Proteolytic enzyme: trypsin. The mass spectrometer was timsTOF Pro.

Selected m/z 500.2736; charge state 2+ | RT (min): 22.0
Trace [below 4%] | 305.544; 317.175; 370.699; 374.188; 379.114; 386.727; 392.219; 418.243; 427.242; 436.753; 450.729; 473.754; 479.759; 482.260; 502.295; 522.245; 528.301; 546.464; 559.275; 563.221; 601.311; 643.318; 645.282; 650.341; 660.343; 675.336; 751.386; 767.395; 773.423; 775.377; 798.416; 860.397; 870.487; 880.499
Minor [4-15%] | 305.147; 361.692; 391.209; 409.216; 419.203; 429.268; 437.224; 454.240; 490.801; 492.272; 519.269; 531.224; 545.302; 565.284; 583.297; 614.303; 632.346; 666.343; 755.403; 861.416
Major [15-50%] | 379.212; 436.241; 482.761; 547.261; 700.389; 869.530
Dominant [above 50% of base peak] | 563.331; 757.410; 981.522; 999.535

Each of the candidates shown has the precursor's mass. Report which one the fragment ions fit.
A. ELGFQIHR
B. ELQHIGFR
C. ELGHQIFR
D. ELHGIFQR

C

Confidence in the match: 99%
Explained peaks: y(4) (563.33) | y(5) (700.39) | y(6) (757.41) | y(6)++ (379.21) | y(7) (870.49) | b(5) (565.28) | y(3)-NH3 (418.24) | y(6)-NH3++ (370.70) | y(7)-NH3++ (427.24) | b(4)-H2O (419.20) | b(5)-H2O (547.26) | b(6)-H2O (660.34) | precursor (999.54)